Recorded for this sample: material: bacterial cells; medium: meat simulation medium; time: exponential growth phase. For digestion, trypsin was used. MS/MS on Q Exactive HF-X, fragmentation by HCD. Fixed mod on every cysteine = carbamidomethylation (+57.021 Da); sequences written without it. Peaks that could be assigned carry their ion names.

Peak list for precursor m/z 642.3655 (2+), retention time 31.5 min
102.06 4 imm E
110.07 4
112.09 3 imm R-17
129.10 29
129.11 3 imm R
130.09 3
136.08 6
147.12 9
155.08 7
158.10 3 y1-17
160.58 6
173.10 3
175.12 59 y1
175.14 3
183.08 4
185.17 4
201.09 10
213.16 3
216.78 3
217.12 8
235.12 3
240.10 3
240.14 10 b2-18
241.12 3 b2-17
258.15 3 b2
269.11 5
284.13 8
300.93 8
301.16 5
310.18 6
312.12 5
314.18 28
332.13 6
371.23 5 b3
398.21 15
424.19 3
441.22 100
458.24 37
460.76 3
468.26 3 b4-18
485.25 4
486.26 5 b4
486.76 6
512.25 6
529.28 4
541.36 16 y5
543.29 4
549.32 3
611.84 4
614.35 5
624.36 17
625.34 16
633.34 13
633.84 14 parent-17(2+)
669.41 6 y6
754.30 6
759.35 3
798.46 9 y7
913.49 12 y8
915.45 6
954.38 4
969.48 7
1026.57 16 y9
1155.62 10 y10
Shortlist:
* KEIDEQPGVIR [0.99]
Modifications: none
Formula: C55H94N16O19
Theoretical neutral mass: 1282.6881 Da
Matched intensity: 29%
Backbone bonds with an ion: 7 of 10
Source protein: Glutamine--fructose-6-phosphate aminotransferase [isomerizing] (glmS, A0A2X0QFP9)
Location: 256-266
Taxon: Brochothrix thermosphacta
Precursor neutral mass: 1282.716 Da